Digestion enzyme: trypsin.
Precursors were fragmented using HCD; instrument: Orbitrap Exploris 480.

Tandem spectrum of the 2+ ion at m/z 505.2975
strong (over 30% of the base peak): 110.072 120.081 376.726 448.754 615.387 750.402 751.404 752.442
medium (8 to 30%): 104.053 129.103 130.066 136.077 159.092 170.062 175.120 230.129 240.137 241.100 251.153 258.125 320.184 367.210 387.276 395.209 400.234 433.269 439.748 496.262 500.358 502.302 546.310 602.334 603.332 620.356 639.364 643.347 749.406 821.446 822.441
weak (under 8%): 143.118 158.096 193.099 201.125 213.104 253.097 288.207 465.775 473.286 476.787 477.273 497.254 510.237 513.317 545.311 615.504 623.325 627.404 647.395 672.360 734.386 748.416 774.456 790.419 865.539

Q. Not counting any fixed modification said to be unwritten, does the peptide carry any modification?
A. No, nothing to report.

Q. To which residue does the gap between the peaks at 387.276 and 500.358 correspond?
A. That is a gap of 113.082, so it matches leucine or isoleucine (L/I) (residue mass 113.084).

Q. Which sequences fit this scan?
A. GSLHDLVRL (confidence 99%)

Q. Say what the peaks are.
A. y2+ at 288.21; y3+ at 387.28; y4+ at 500.36; y5+ at 615.39; y6+ at 752.44; y6++ at 376.73; y7+ at 865.54; y7++ at 433.27; y8++ at 476.79; b4+ at 395.21; b5+ at 510.24; b6+ at 623.33; b8++ at 439.75; b3-H2O+ at 240.14; a4+ at 367.21; H immonium at 110.07

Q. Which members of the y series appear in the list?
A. y2, y3, y4, y5, y6, y7 and y8.

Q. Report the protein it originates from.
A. 1-deoxy-D-xylulose-5-phosphate synthase (dxs, A0A8S0WGR8), residues 628 to 636.